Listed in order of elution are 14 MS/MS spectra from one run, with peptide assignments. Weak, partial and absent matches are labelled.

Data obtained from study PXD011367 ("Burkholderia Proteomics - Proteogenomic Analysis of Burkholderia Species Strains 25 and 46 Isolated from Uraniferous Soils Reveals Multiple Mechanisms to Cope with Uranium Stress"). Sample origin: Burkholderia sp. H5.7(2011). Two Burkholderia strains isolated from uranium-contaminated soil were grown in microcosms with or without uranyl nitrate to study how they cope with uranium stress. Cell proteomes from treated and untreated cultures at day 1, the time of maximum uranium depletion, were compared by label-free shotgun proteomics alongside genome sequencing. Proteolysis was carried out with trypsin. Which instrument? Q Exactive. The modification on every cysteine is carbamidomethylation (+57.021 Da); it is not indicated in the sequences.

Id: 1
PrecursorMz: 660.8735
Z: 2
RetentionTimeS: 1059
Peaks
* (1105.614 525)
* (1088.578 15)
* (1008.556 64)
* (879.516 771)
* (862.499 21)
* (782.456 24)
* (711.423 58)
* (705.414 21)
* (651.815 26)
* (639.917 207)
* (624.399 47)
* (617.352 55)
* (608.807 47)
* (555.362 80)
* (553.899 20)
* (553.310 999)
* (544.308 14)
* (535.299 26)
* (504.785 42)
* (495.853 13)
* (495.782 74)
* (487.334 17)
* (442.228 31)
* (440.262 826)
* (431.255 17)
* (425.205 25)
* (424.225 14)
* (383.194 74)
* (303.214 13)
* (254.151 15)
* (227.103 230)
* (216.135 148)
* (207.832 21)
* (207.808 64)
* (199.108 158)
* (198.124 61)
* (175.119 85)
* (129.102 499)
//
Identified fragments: 175.12 (y1) | 303.21 (y2) | 487.33 (y4) | 624.40 (y5) | 711.42 (y6) | 782.46 (y7) | 879.52 (y8) | 440.26 (y8++) | 1008.56 (y9) | 504.79 (y9++) | 1105.61 (y10) | 553.31 (y10++) | 617.35 (y11++) | 216.14 (b2) | 442.23 (b4) | 862.50 (y8-NH3) | 431.26 (y8-H2O++) | 495.78 (y9-H2O++) | 1088.58 (y10-NH3) | 544.31 (y10-H2O++) | 198.12 (b2-H2O) | 199.11 (b2-NH3) | 424.23 (b4-H2O) | 425.21 (b4-NH3) | 227.10 (int. PE)
Putative peptide: SKPEPASHALKR
Assignment confidence: 99%

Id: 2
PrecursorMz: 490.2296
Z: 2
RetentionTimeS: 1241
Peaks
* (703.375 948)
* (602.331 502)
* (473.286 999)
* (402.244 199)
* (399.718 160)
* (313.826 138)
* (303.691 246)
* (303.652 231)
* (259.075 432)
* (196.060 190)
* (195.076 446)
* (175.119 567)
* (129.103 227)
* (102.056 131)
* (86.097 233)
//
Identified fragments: 175.12 (y1) | 402.24 (y3) | 473.29 (y4) | 602.33 (y5) | 703.38 (y6) | 259.08 (b2-H2O) | 102.06 (a1) | 86.10 (immonium L/I)
Putative peptide: EM[Oxidation]TEANLR
Assignment confidence: 99%

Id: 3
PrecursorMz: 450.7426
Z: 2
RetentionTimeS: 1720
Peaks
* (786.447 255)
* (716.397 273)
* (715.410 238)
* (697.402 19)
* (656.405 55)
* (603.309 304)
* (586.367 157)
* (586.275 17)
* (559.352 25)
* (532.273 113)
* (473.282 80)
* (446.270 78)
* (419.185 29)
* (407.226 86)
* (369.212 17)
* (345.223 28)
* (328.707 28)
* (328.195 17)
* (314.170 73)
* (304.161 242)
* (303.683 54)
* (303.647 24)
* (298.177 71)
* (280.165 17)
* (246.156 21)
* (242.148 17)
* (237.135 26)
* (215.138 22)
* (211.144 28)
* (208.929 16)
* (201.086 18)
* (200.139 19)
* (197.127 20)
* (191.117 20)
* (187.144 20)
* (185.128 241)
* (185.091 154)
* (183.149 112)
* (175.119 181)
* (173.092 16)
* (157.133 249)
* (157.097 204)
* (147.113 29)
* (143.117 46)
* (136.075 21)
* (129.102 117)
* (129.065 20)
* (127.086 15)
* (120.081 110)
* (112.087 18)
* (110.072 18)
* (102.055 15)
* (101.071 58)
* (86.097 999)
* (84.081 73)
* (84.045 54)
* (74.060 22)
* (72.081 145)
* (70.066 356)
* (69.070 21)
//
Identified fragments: 175.12 (y1) | 304.16 (y2) | 419.19 (y3) | 532.27 (y4) | 603.31 (y5) | 716.40 (y6) | 407.23 (y7++) | 185.09 (b2) | 298.18 (b3) | 369.21 (b4) | 586.28 (y5-NH3) | 280.17 (b3-H2O) | 157.10 (a2) | 183.15 (int. PL-CO) | 211.14 (int. PL) | 70.07 (immonium P) | 84.05 (immonium E-H2O) | 86.10 (immonium L/I) | 102.06 (immonium E) | 112.09 (immonium R-NH3)
Putative peptide: SPLALDER
Assignment confidence: 99%
Probably co-isolated: IAELQVAR/2 at m/z 450.27, with 185.13 (b2) | 246.16 (y2) | 314.17 (b3) | 345.22 (y3) | 473.28 (y4) | 586.37 (y5) | 715.41 (y6) | 786.45 (y7)

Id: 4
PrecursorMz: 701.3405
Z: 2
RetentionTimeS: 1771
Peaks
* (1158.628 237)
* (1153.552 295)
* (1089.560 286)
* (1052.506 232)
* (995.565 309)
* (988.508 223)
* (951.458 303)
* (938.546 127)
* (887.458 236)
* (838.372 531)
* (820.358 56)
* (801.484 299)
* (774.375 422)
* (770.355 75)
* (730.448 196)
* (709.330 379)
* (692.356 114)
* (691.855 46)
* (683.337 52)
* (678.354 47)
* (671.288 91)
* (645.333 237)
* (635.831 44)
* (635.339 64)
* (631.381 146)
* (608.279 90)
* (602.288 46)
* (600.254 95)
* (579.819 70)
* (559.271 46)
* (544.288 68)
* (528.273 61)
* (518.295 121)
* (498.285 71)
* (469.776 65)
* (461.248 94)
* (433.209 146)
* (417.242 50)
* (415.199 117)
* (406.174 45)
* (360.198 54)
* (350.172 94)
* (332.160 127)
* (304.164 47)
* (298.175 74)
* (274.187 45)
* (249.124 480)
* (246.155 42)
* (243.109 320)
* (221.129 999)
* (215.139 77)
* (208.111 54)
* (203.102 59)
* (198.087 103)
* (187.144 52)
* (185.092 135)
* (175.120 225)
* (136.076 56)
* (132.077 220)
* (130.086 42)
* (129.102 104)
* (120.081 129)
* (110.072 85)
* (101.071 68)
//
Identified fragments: 175.12 (y1) | 246.16 (y2) | 360.20 (y3) | 461.25 (y4) | 608.28 (y5) | 709.33 (y6) | 838.37 (y7) | 951.46 (y8) | 1052.51 (y9) | 1153.55 (y10) | 249.12 (b2) | 350.17 (b3) | 544.29 (y5-CH4SO) | 645.33 (y6-CH4SO) | 774.38 (y7-CH4SO) | 820.36 (y7-H2O) | 887.46 (y8-CH4SO) | 988.51 (y9-CH4SO) | 1089.56 (y10-CH4SO) | 332.16 (b3-H2O) | 433.21 (b4-H2O) | 221.13 (a2) | 185.09 (int. TT-H2O) | 187.14 (int. TL-CO) | 203.10 (int. TT) | 215.14 (int. TL) | 120.08 (immonium F)
Putative peptide: TFTTLETM[Oxidation]TNAR
Assignment confidence: 99%

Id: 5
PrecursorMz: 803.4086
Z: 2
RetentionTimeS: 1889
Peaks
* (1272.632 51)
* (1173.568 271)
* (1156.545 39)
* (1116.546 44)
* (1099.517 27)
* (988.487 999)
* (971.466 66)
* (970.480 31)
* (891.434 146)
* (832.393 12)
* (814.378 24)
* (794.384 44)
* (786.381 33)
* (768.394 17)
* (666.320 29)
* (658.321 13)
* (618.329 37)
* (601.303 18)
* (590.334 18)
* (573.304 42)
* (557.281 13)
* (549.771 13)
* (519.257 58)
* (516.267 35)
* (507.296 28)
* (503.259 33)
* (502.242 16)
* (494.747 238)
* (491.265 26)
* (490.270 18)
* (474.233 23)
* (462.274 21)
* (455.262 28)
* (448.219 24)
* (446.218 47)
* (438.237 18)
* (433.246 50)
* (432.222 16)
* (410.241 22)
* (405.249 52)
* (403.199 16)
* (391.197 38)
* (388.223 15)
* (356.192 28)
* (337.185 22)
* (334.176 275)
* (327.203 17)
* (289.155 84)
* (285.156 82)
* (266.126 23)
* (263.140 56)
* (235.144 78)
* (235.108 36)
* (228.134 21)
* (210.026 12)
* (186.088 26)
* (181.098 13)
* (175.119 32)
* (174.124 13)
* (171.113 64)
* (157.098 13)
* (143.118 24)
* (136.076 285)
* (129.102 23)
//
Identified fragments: 175.12 (y1) | 432.22 (y3) | 503.26 (y4) | 666.32 (y5) | 794.38 (y7) | 891.43 (y8) | 446.22 (y8++) | 988.49 (y9) | 494.75 (y9++) | 1116.55 (y10) | 1173.57 (y11) | 1272.63 (y12) | 171.11 (b2) | 334.18 (b3) | 433.25 (b4) | 490.27 (b5) | 618.33 (b6) | 970.48 (y9-H2O) | 971.47 (y9-NH3) | 1099.52 (y10-NH3) | 549.77 (y10-H2O++) | 1156.55 (y11-NH3) | 601.30 (b6-NH3) | 143.12 (a2) | 405.25 (a4) | 462.27 (a5) | 590.33 (a6) | 129.10 (int. VG-CO) | 157.10 (int. VG) | 186.09 (int. GQ) | 235.11 (int. AY) | 235.14 (int. YV-CO) | 263.14 (int. YV) | 285.16 (int. VGQ) | 391.20 (int. AYVG) | 448.22 (int. YVGQ) | 136.08 (immonium Y)
Putative peptide: VAYVGQPPGAYAQER
Assignment confidence: 99%

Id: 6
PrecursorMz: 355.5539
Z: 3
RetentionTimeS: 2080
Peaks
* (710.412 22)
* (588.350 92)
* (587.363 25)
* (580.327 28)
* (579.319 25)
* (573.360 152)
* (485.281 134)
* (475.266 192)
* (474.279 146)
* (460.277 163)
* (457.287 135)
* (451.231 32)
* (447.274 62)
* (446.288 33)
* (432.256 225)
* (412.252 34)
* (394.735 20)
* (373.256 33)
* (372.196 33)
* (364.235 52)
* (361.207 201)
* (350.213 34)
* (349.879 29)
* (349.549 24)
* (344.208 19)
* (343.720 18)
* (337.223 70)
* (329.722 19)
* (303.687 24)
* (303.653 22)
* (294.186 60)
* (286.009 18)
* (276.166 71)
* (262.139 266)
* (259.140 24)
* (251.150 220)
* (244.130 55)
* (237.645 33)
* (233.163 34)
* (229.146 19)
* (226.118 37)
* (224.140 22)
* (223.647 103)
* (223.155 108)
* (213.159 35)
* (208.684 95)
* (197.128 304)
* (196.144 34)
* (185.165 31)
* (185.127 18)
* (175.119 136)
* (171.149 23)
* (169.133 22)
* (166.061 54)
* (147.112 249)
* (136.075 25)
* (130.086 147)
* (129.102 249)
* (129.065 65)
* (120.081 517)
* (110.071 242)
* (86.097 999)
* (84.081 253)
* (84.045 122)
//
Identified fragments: 147.11 (y1) | 262.14 (y2) | 361.21 (y3) | 460.28 (y4) | 573.36 (y5) | 710.41 (y6) | 412.25 (y7++) | 129.10 (y1-H2O) | 130.09 (y1-NH3) | 244.13 (y2-H2O) | 224.14 (b2-H2O) | 337.22 (b3-H2O) | 474.28 (b4-H2O) | 475.27 (b4-NH3) | 237.65 (b4-H2O++) | 587.36 (b5-H2O) | 588.35 (b5-NH3) | 294.19 (b5-H2O++) | 343.72 (b6-H2O++) | 344.21 (b6-NH3++) | 349.55 (p-H2O+++) | 349.88 (p-NH3+++) | 185.17 (int. IV-CO) | 213.16 (int. IV) | 223.16 (int. LH-CO) | 251.15 (int. LH) | 364.24 (int. ILH) | 84.05 (immonium Q-NH3) | 84.08 (immonium K-NH3) | 86.10 (immonium L/I) | 110.07 (immonium H) | 350.21 (p-NH3+++ 13C)
Putative peptide: QILHIVVDK
Assignment confidence: 99%
Probably co-isolated: ARGSLFGVTR/3 at m/z 355.21, with 175.12 (y1) | 276.17 (y2) | 372.20 (b4) | 432.26 (y4) | 485.28 (b5) | 579.32 (y5)

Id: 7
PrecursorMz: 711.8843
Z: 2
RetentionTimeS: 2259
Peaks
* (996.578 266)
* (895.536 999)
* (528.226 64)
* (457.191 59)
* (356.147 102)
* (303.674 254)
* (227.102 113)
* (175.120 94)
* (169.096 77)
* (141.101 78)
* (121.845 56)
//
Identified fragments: 175.12 (y1) | 895.54 (y9) | 996.58 (y10) | 169.10 (b2) | 528.23 (b5) | 141.10 (a2) | 227.10 (int. PE) | 457.19 (int. PEET)
Putative peptide: APEETPASPAALLR
Assignment confidence: 90%

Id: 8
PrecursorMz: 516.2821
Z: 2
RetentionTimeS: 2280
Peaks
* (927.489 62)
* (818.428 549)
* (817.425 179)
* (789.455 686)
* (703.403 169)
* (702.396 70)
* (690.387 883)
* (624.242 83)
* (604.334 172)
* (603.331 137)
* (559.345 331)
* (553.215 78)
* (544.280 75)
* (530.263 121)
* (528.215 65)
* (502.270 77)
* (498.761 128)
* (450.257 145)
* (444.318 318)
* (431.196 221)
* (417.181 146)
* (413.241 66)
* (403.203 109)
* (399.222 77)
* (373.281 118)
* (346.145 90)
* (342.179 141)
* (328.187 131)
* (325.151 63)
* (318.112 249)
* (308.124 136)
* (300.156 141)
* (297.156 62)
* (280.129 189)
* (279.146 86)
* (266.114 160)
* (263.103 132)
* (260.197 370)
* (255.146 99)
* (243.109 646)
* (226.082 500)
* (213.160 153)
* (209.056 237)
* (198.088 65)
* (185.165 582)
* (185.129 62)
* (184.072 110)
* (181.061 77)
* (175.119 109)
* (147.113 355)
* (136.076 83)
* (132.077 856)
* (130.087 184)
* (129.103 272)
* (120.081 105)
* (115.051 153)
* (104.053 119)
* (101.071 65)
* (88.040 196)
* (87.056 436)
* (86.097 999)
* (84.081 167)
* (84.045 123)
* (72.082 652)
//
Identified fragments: 147.11 (y1) | 260.20 (y2) | 373.28 (y3) | 444.32 (y4) | 559.35 (y5) | 690.39 (y6) | 789.46 (y7) | 243.11 (b2) | 342.18 (b3) | 129.10 (y1-H2O) | 130.09 (y1-NH3) | 450.26 (y8-H2O++) | 226.08 (b2-NH3) | 325.15 (b3-NH3) | 87.06 (a1) | 185.13 (int. AL) | 300.16 (int. DAL) | 318.11 (int. MDA) | 346.15 (int. VMD) | 413.24 (int. DALL) | 417.18 (int. VMDA) | 431.20 (int. MDAL) | 72.08 (immonium V) | 84.05 (immonium Q-NH3) | 84.08 (immonium K-NH3) | 86.10 (immonium L/I) | 88.04 (immonium D) | 101.07 (immonium Q) | 104.05 (immonium M)
Putative peptide: NQVMDALLK
Assignment confidence: 99%

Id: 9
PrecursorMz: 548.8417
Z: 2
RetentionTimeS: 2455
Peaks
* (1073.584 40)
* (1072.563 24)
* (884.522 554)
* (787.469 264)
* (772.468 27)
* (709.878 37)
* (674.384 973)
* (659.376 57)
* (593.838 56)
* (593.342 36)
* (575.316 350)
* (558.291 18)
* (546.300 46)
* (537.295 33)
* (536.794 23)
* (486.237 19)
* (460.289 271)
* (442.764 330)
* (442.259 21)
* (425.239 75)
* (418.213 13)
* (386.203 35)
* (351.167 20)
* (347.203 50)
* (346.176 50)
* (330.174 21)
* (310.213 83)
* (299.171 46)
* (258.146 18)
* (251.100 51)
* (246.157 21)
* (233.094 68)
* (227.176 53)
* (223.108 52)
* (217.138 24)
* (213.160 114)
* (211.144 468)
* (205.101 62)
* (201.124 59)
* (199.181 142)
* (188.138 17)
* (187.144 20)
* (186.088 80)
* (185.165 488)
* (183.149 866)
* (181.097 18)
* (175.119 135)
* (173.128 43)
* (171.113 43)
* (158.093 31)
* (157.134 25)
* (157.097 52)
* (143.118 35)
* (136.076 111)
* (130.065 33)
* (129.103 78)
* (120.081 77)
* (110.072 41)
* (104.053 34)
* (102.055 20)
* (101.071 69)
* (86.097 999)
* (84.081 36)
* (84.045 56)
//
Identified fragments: 175.12 (y1) | 246.16 (y2) | 347.20 (y3) | 460.29 (y4) | 575.32 (y5) | 674.38 (y6) | 787.47 (y7) | 884.52 (y8) | 442.76 (y8++) | 213.16 (b2) | 310.21 (b3) | 158.09 (y1-NH3) | 330.17 (y3-NH3) | 558.29 (y5-NH3) | 185.17 (a2) | 183.15 (int. IP-CO) | 211.14 (int. IP) | 425.24 (int. PIVD) | 86.10 (immonium L/I)
Putative peptide: VIPIVDITAR
Assignment confidence: 99%

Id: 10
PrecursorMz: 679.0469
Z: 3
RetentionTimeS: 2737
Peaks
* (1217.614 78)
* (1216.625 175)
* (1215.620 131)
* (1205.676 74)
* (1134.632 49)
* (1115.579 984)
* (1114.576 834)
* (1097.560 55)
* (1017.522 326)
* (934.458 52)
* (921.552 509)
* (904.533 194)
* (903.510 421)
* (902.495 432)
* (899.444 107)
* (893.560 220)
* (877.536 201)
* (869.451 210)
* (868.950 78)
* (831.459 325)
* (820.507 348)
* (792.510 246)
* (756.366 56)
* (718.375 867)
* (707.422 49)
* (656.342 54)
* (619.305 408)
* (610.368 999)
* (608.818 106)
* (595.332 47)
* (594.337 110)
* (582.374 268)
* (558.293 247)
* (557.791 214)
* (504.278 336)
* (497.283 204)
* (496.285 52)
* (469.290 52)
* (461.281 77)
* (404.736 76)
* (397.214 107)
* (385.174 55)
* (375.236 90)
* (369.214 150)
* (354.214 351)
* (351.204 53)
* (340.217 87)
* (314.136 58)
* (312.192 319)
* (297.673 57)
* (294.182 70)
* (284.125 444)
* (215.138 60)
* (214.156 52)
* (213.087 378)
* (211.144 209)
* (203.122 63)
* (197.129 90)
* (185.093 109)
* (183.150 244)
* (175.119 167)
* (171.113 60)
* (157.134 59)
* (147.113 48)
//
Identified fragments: 175.12 (y1) | 375.24 (y3) | 504.28 (y4) | 619.31 (y5) | 718.38 (y6) | 831.46 (y7) | 902.50 (y8) | 1017.52 (y9) | 1114.58 (y10) | 557.79 (y10++) | 1215.62 (y11) | 497.28 (b5) | 610.37 (b6) | 707.42 (b7) | 354.21 (b7++) | 820.51 (b8) | 921.55 (b9) | 461.28 (b9++) | 656.34 (y12-NH3++) | 904.53 (b9-NH3) | 469.29 (a5) | 582.37 (a6) | 792.51 (a8) | 893.56 (a9) | 183.15 (int. LP-CO) | 185.09 (int. SP) | 197.13 (int. PV) | 211.14 (int. LP) | 213.09 (int. PD) | 215.14 (int. IT) | 284.13 (int. PDA) | 294.18 (int. PIT-H2O) | 312.19 (int. PIT) | 314.14 (int. TPD) | 385.17 (int. TPDA) | 558.29 (y10++ 13C) | 1115.58 (y10 13C) | 1216.63 (y11 13C)
Putative peptide: GRSPVLPITPDAIVDETVR
Assignment confidence: 99%

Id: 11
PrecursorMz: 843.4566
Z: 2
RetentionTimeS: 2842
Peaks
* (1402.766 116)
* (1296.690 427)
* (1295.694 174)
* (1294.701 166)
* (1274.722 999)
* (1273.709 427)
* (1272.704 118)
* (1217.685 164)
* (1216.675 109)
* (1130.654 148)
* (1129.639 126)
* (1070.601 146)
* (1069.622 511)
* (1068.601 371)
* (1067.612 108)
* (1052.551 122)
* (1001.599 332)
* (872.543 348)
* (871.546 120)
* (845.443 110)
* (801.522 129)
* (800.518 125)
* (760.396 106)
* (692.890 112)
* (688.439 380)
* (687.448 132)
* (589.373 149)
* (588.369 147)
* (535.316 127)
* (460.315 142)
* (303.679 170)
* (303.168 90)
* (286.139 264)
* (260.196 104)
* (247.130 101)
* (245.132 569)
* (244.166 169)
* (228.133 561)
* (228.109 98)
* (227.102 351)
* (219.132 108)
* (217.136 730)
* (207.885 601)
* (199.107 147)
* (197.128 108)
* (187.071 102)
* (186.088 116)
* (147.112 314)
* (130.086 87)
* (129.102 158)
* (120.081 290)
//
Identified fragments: 147.11 (y1) | 260.20 (y2) | 460.32 (y4) | 588.37 (y5) | 687.45 (y6) | 800.52 (y7) | 871.55 (y8) | 1272.70 (y12) | 187.07 (b2) | 286.14 (b3) | 129.10 (y1-H2O) | 130.09 (y1-NH3) | 801.52 (y7 13C)
Putative peptide: ADVQGSQEALVQSLLK
Assignment confidence: 90%

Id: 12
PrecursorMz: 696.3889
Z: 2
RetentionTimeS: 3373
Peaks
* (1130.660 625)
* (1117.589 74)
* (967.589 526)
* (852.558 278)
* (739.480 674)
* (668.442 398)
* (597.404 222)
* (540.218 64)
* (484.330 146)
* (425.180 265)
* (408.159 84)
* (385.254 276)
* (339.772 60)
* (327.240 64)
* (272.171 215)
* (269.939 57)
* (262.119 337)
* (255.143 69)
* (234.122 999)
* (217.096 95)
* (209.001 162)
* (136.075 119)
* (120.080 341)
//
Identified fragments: 272.17 (y2) | 385.25 (y3) | 597.40 (y5) | 668.44 (y6) | 739.48 (y7) | 852.56 (y8) | 967.59 (y9) | 1130.66 (y10) | 262.12 (b2) | 425.18 (b3) | 255.14 (y2-NH3) | 408.16 (b3-NH3) | 234.12 (a2) | 120.08 (immonium F) | 136.08 (immonium Y)
Putative peptide: NFYDLAALVLPR
Assignment confidence: 99%

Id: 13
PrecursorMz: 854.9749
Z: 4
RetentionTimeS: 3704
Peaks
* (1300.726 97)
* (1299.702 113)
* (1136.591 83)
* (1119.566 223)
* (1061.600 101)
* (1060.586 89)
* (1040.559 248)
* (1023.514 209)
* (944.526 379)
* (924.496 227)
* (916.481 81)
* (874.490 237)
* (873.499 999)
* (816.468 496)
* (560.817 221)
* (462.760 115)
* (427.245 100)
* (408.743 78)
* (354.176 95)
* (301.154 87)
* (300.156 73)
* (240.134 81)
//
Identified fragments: 816.47 (y7) | 408.74 (y7++) | 873.50 (y8) | 944.53 (y9) | 1040.56 (y21++) | 300.16 (int. VEA) | 354.18 (int. AQPG)
Putative peptide: QLAEQIVAALTAQPGAQGLVEAAEIAGPGFINLR
Assignment confidence: 60%

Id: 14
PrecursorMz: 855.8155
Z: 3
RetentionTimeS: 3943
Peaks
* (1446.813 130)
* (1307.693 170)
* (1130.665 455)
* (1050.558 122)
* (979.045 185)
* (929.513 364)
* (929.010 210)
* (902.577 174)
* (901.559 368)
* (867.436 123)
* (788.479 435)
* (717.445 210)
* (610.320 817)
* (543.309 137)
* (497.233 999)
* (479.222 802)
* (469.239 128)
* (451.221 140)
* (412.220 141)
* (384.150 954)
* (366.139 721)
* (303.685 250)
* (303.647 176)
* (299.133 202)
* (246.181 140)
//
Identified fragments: 246.18 (y2) | 717.45 (y7) | 788.48 (y8) | 901.56 (y9) | 1130.67 (y12) | 929.01 (y19++) | 384.15 (b4) | 497.23 (b5) | 610.32 (b6) | 366.14 (b4-H2O) | 479.22 (b5-H2O) | 469.24 (a5) | 299.13 (int. PSN) | 929.51 (y19++ 13C)
Putative peptide: [Gln->pyro-Glu]-QGNTLIVPSNLSDLGTAIASALSIVK
Assignment confidence: 90%